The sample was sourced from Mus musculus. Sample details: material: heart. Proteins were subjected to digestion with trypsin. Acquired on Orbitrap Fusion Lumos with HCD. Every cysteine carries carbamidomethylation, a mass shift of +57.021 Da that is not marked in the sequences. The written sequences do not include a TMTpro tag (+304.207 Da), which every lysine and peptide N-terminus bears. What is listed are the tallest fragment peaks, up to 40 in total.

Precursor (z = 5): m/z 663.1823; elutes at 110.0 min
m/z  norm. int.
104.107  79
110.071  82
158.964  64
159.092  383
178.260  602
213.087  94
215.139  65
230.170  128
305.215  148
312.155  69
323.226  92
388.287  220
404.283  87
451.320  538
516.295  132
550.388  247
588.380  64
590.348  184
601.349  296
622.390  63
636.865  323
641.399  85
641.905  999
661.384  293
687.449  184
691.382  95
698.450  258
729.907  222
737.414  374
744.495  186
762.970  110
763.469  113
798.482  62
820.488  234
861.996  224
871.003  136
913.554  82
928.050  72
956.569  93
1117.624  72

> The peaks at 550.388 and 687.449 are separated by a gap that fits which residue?
The spacing comes out at 137.061. That corresponds to histidine (H), residue mass 137.059.

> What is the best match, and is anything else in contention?
FGLDLKLEDTLWAGLTDQHVK - 99%

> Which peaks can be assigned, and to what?
| m/z | ion |
|---|---|
| 451.320 | y1 +K |
| 550.388 | y2 +V |
| 687.449 | y3 +H |
| 516.295 | y6^2 +TDQ |
| 601.349 | y8^2 +GL |
| 636.865 | y9^2 +A |
| 729.907 | y10^2 +W |
| 622.390 | b3 +FGL |
| 737.414 | b4 +D |
| 641.905 | b6^2 +LK |
| 698.450 | b7^2 +L |
| 762.970 | b8^2 +E |
| 820.488 | b9^2 +D |
| 871.003 | b10^2 +T |
| 798.482 | y4-17 |
| 861.996 | b10-18^2 |
| 215.139 | int(TL) |
| 110.071 | imm(H) |
| 159.092 | imm(W) |
| 305.215 | cleaved tag |
| 763.469 | b8^2 iso1 |

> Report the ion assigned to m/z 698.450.
Identity of m/z 698.450: b7^2 - the first 7 residues (FGLDLKL), charge 2+.

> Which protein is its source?
3-ketoacyl-CoA thiolase, mitochondrial (Acaa2, Q8BWT1), residues 138 to 158.